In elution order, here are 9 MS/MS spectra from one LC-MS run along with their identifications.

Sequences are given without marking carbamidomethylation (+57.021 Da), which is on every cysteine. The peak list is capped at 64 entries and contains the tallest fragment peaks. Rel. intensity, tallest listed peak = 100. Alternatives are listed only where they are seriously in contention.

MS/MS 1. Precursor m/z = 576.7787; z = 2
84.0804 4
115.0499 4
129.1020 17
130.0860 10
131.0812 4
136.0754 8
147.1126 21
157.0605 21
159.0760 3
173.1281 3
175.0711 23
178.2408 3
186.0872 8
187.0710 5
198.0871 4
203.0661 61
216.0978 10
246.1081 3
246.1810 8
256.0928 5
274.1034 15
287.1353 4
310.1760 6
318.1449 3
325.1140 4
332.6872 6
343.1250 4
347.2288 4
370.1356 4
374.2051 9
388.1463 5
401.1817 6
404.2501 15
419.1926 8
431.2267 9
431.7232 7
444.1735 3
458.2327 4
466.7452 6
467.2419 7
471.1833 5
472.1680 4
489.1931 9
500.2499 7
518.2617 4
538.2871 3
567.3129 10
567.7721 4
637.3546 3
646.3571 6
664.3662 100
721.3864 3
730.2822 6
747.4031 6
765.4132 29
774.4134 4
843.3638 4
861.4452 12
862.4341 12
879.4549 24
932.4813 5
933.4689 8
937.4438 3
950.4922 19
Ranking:
1. SDANTPYGTVK: confident
Peak identities: 664.3662 (y_6), 203.0661 (b_2), 765.4132 (y_7), 879.4549 (y_8), 175.0711 (a_2), 147.1126 (y_1), 950.4922 (y_9), 129.1020 (y_1-H2O), 274.1034 (b_3), 404.2501 (y_4), 861.4452 (y_8-H2O), 862.4341 (y_8-NH3), 216.0978 (internal NT), 567.3129 (y_5), 130.0860 (y_1-NH3), 374.2051 (y_7-H2O 2+), 431.2267 (y_8-H2O 2+), 489.1931 (b_5), 419.1926 (internal TPYG), 136.0754 (imm. Y), 933.4689 (y_9-NH3), 186.0872 (internal AN), 246.1810 (y_2), 467.2419 (y_9-NH3 2+), 431.7232 (y_8-NH3 2+), 747.4031 (y_7-H2O), 646.3571 (y_6-H2O), 332.6872 (y_6 2+), 466.7452 (y_9-H2O 2+), 471.1833 (b_5-H2O), 388.1463 (b_4), 932.4813 (y_9-H2O), 256.0928 (b_3-H2O), 187.0710 (internal DA), 347.2288 (y_3), 198.0871 (internal NT-H2O), 287.1353 (internal ANT), 567.7721 (parent-H2O 2+), 518.2617 (internal PYGTV), 370.1356 (b_4-H2O), 84.0804 (imm. K-NH3), 472.1680 (b_5-NH3), 131.0812 (internal GT-CO), 318.1449 (internal PYG), 159.0760 (internal GT), 246.1081 (a_3)

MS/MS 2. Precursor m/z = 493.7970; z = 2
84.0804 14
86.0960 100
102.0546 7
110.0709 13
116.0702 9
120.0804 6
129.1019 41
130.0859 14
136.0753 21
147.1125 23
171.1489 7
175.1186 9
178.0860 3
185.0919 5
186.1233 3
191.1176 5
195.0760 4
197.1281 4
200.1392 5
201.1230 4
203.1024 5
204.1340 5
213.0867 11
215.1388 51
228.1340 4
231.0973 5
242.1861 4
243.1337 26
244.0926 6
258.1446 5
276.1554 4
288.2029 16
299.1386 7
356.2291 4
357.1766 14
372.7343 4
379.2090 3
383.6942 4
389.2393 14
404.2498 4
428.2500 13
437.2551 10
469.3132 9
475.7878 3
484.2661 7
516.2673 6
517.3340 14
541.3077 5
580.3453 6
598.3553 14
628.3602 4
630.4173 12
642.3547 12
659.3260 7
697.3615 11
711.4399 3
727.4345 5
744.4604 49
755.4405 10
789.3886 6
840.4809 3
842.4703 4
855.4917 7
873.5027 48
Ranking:
1. IENLKLEK: confident
Peak identities: 86.0960 (imm. L/I), 215.1388 (a_2), 744.4604 (y_6), 873.5027 (y_7), 129.1019 (y_1-H2O), 243.1337 (b_2), 147.1125 (y_1), 517.3340 (y_4), 389.2393 (y_3), 357.1766 (b_3), 598.3553 (b_5), 84.0804 (imm. K-NH3), 130.0859 (y_1-NH3), 428.2500 (y_7-H2O 2+), 630.4173 (y_5), 437.2551 (y_7 2+), 469.3132 (internal NLKL), 102.0546 (imm. E), 855.4917 (y_7-H2O), 244.0926 (internal EN), 580.3453 (b_5-H2O), 258.1446 (y_2-H2O), 727.4345 (y_6-NH3), 200.1392 (internal NL-CO), 228.1340 (internal NL), 276.1554 (y_2), 372.7343 (y_6 2+), 242.1861 (internal LK), 356.2291 (internal NLK), 711.4399 (b_6), 840.4809 (b_7)

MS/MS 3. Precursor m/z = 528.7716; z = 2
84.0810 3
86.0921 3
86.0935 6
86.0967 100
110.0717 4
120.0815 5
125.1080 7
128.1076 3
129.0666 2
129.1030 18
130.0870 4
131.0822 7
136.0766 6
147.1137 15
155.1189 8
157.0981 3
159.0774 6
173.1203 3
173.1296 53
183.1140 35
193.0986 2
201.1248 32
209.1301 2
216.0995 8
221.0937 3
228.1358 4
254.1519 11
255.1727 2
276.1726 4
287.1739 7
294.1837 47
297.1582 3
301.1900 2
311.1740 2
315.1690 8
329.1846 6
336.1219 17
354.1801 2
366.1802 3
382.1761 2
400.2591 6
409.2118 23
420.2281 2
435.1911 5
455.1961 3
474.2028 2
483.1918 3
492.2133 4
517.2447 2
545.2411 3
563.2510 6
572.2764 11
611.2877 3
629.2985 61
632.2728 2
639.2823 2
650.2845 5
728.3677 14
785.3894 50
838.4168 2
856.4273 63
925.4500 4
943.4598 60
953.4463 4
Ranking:
1. LSAGVGYDFK: confident
Peak identities: 86.0967 (imm. L/I), 856.4273 (y_8), 629.2985 (y_5), 943.4598 (y_9), 173.1296 (a_2), 785.3894 (y_7), 294.1837 (y_2), 183.1140 (b_2-H2O), 201.1248 (b_2), 409.2118 (y_3), 129.1030 (y_1-H2O), 336.1219 (internal GYD), 147.1137 (y_1), 728.3677 (y_6), 572.2764 (y_4), 254.1519 (b_3-H2O), 216.0995 (internal SAG), 315.1690 (internal SAGV), 131.0822 (internal SA-CO), 329.1846 (b_4), 136.0766 (imm. Y), 159.0774 (internal SA), 435.1911 (internal VGYD), 120.0815 (imm. F), 276.1726 (y_2-H2O), 130.0870 (y_1-NH3), 925.4500 (y_9-H2O), 228.1358 (internal AGV), 84.0810 (imm. K-NH3), 157.0981 (internal GV), 221.0937 (internal GY), 611.2877 (y_5-H2O), 483.1918 (internal GYDF), 301.1900 (a_4), 838.4168 (y_8-H2O), 311.1740 (b_4-H2O), 193.0986 (internal GY-CO), 129.0666 (internal AG)

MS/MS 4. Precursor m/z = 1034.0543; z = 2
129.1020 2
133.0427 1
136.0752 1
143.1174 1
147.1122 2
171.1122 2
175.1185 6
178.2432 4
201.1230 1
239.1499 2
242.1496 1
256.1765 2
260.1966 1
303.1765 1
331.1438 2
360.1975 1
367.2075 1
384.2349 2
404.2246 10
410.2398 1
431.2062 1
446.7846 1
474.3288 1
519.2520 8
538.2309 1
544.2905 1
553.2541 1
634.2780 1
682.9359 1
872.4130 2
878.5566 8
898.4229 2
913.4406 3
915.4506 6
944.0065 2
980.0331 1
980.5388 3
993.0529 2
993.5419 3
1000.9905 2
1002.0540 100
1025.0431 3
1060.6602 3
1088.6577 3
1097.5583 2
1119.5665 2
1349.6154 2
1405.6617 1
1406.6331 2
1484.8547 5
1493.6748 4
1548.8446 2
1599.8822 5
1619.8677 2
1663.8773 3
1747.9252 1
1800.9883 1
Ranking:
1. VRQPLAQIM[Oxidation]VPAIDDTQR: fairly confident
Peak identities: 1002.0540 (parent-CH4SO 2+), 404.2246 (y_3), 519.2520 (y_4), 915.4506 (y_8), 175.1185 (y_1), 1599.8822 (b_15-CH4SO), 1484.8547 (b_14-CH4SO), 1025.0431 (parent-H2O 2+), 1663.8773 (b_15), 1088.6577 (b_10-CH4SO), 898.4229 (y_8-NH3), 1097.5583 (y_10-CH4SO), 239.1499 (b_2-NH3), 256.1765 (b_2), 1619.8677 (y_15-CH4SO), 384.2349 (b_3), 1548.8446 (b_14), 1747.9252 (y_16-CH4SO), 303.1765 (y_2), 634.2780 (y_5), 360.1975 (internal IM[Oxidation]V), 367.2075 (b_3-NH3), 410.2398 (internal QPLA)

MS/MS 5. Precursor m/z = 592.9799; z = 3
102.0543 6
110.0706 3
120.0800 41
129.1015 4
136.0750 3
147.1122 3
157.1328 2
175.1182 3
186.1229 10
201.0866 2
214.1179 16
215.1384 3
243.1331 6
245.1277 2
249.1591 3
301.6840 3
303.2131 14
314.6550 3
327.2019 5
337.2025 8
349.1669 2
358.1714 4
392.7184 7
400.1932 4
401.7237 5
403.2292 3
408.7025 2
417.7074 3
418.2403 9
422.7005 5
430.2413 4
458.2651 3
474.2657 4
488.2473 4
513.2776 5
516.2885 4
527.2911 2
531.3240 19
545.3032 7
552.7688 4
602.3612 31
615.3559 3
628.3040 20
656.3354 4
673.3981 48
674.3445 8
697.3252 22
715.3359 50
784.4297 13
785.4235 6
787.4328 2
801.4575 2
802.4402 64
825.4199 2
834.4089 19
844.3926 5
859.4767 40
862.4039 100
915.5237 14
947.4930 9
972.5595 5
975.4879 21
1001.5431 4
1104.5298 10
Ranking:
1. RENIDSFIEAALDRK: confident
Peak identities: 862.4039 (b_7), 802.4402 (y_7), 715.3359 (b_6), 673.3981 (y_6), 120.0800 (imm. F), 602.3612 (y_5), 697.3252 (b_6-H2O), 975.4879 (b_8), 628.3040 (b_5), 834.4089 (a_7), 531.3240 (y_4), 303.2131 (y_2), 915.5237 (y_8), 784.4297 (y_7-H2O), 1104.5298 (b_9), 947.4930 (a_8), 418.2403 (y_3), 337.2025 (y_6 2+), 392.7184 (y_7-H2O 2+), 243.1331 (internal IE), 102.0543 (imm. E), 844.3926 (b_7-H2O), 401.7237 (y_7 2+), 513.2776 (b_4), 422.7005 (b_7-H2O 2+), 488.2473 (b_8 2+), 400.1932 (b_3), 552.7688 (b_9 2+), 129.1015 (y_1-H2O), 358.1714 (b_6 2+), 314.6550 (b_5 2+), 458.2651 (y_8 2+), 215.1384 (internal IE-CO), 147.1122 (y_1), 301.6840 (y_5 2+), 349.1669 (b_6-H2O 2+), 201.0866 (internal EA)

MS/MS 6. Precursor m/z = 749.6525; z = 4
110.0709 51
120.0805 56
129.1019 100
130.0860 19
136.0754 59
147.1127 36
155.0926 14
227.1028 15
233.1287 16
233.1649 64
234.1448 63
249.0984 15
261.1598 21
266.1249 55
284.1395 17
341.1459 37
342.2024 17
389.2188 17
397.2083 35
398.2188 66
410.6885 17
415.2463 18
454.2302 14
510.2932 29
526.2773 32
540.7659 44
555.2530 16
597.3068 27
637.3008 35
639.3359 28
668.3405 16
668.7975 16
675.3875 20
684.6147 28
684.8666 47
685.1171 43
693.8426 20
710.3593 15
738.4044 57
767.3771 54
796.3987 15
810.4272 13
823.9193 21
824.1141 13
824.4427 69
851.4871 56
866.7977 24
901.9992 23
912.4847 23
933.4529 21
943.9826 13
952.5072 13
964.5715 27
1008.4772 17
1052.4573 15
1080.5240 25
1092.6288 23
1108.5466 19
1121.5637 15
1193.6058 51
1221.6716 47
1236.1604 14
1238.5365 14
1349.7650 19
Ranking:
1. FLHQPDRADIPENIKEQLIVELYSK: confident
Peak identities: 129.1019 (y_1-H2O), 398.2188 (b_3), 233.1649 (a_2), 234.1448 (y_2), 136.0754 (imm. Y), 738.4044 (y_6), 851.4871 (y_7), 120.0805 (imm. F), 266.1249 (internal HQ), 767.3771 (b_13 2+), 110.0709 (imm. H), 1193.6058 (b_10), 1221.6716 (y_10), 684.8666 (y_23 4+ 13C), 540.7659 (b_9 2+), 685.1171 (y_23 4+ 13C2), 341.1459 (internal QPD), 147.1127 (y_1), 397.2083 (y_3), 526.2773 (b_4), 510.2932 (y_4), 639.3359 (y_5), 684.6147 (y_23 4+), 597.3068 (b_10 2+), 964.5715 (y_8), 1080.5240 (b_9), 866.7977 (y_22 3+), 901.9992 (y_15 2+), 912.4847 (y_23 3+), 1092.6288 (y_9), 261.1598 (b_2), 823.9193 (b_14 2+), 675.3875 (y_11 2+), 1349.7650 (y_11), 130.0860 (y_1-NH3), 342.2024 (internal IVE), 555.2530 (internal PDRAD), 668.3405 (internal PDRADI), 227.1028 (internal PE), 710.3593 (b_12 2+), 454.2302 (internal IPEN), 824.1141 (y_21 3+), 943.9826 (b_16-NH3 2+)

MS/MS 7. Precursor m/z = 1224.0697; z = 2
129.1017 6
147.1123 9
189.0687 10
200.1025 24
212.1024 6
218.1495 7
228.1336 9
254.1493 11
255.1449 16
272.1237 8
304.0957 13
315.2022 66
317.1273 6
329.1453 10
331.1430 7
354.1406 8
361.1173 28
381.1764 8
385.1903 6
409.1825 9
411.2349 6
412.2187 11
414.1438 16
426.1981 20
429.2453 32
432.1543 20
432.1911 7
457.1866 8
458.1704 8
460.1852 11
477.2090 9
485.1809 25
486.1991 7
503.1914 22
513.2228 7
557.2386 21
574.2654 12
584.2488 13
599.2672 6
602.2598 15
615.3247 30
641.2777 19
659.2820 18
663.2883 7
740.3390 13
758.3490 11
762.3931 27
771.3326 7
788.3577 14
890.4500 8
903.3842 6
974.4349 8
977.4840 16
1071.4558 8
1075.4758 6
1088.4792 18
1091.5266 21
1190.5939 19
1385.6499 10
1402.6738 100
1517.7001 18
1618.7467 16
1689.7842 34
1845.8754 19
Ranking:
1. AAGMGDVGVATDPDVNSQFWNPAK: confident
Peak identities: 1402.6738 (y_12), 315.2022 (y_3), 1689.7842 (y_15), 429.2453 (y_4), 615.3247 (y_5), 361.1173 (internal GMGD), 762.3931 (y_6), 485.1809 (b_6-H2O), 200.1025 (b_3), 503.1914 (b_6), 1091.5266 (y_9), 426.1981 (internal PDVN), 1845.8754 (y_17), 1190.5939 (y_10), 659.2820 (b_8), 1517.7001 (y_13), 1618.7467 (y_14), 977.4840 (y_8), 602.2598 (b_7), 304.0957 (internal MGD), 740.3390 (b_9-H2O), 584.2488 (b_7-H2O), 574.2654 (a_7), 412.2187 (y_4-NH3), 758.3490 (b_9), 1385.6499 (y_12-NH3), 189.0687 (internal GM), 329.1453 (internal DVN), 477.2090 (internal NSQF), 228.1336 (internal GVA), 147.1123 (y_1), 272.1237 (internal GDV), 890.4500 (y_7), 331.1430 (b_4), 218.1495 (y_2), 129.1017 (y_1-H2O), 411.2349 (y_4-H2O), 212.1024 (internal NP), 317.1273 (internal AGMG)

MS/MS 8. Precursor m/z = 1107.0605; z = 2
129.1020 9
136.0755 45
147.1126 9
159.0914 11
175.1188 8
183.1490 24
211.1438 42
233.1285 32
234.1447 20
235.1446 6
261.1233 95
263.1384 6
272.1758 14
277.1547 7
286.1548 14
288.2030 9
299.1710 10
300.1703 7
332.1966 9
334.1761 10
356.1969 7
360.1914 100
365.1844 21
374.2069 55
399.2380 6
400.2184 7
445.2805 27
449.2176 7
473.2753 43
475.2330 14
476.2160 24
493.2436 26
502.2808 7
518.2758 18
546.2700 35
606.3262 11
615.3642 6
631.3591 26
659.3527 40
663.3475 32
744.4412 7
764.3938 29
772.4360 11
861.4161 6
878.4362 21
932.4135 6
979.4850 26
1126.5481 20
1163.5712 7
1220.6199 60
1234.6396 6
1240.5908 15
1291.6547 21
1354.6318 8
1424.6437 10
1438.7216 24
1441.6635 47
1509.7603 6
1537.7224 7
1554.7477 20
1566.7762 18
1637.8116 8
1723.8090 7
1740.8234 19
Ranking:
1. IPYVWISNNFTNTGIQMSK: confident
Peak identities: 360.1914 (internal PYV), 261.1233 (internal PY), 374.2069 (b_3), 1441.6635 (y_13), 136.0755 (imm. Y), 473.2753 (b_4), 211.1438 (b_2), 659.3527 (b_5), 546.2700 (internal PYVW), 233.1285 (internal PY-CO), 663.3475 (y_6), 764.3938 (y_7), 445.2805 (a_4), 979.4850 (y_9), 631.3591 (a_5), 493.2436 (y_4), 476.2160 (y_4-NH3), 183.1490 (a_2), 878.4362 (y_8), 365.1844 (y_3), 234.1447 (y_2), 1126.5481 (y_10), 1554.7477 (y_14), 1740.8234 (y_15), 1240.5908 (y_11), 272.1758 (internal WI-CO), 475.2330 (y_4-H2O), 286.1548 (internal VW), 772.4360 (b_6), 159.0914 (imm. W), 606.3262 (y_5), 1424.6437 (y_13-NH3), 299.1710 (internal GIQ), 129.1020 (y_1-H2O), 147.1126 (y_1), 1354.6318 (y_12), 449.2176 (internal YVW), 744.4412 (a_6), 1537.7224 (y_14-NH3), 400.2184 (internal TGIQ), 1723.8090 (y_15-NH3), 356.1969 (b_3-H2O), 300.1703 (internal WI), 399.2380 (internal VWI), 861.4161 (y_8-NH3), 235.1446 (internal YV-CO), 263.1384 (internal YV)
Another precursor seems to contribute: GIYLEAGAFAPGSYASLQEIR, charge 2, m/z 1107.06; its peaks: 175.1188 (y_1), 288.2030 (y_2), 334.1761 (b_3), 1220.6199 (y_11), 1291.6547 (y_12), 1438.7216 (y_13), 1509.7603 (y_14), 1566.7762 (y_15)

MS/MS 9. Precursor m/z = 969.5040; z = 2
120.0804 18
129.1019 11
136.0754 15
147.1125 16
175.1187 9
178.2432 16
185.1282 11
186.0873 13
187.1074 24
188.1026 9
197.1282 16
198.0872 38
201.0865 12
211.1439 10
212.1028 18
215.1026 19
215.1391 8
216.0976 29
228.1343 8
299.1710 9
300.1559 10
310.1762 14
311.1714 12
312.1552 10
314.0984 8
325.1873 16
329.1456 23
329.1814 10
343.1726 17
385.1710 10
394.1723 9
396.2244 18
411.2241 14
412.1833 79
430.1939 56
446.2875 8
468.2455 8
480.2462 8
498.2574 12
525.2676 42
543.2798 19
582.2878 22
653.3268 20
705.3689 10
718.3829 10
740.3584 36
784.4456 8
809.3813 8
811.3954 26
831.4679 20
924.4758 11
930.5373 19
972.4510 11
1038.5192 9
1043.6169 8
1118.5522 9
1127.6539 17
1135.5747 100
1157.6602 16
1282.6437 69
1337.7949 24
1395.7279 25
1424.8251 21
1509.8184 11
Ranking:
1. DVNTLIFPNLASANSAYK: confident
Peak identities: 1135.5747 (y_11), 412.1833 (b_4-H2O), 1282.6437 (y_12), 430.1939 (b_4), 525.2676 (b_5-H2O), 198.0872 (internal NT-H2O), 740.3584 (y_7), 216.0976 (internal NT), 811.3954 (y_8), 1395.7279 (y_13), 187.1074 (a_2), 329.1456 (b_3), 582.2878 (y_5), 653.3268 (y_6), 215.1026 (b_2), 543.2798 (b_5), 212.1028 (internal PN), 120.0804 (imm. F), 396.2244 (internal PNLA), 325.1873 (internal PNL), 147.1125 (y_1), 197.1282 (internal TL-H2O), 136.0754 (imm. Y), 310.1762 (y_2), 186.0873 (internal AN), 311.1714 (internal NTL-H2O), 185.1282 (internal LA), 924.4758 (y_9), 129.1019 (y_1-H2O), 329.1814 (internal NTL), 188.1026 (internal NT-CO), 1118.5522 (y_11-NH3), 1038.5192 (y_10), 299.1710 (internal NLA), 468.2455 (y_4), 228.1343 (internal NL), 215.1391 (internal TL)

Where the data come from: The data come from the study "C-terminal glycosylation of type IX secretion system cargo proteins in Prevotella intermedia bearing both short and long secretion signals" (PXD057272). The origin of the sample is Prevotella intermedia ATCC 25611 = DSM 20706. The sample was digested using trypsin. Which instrument? Orbitrap Fusion Lumos.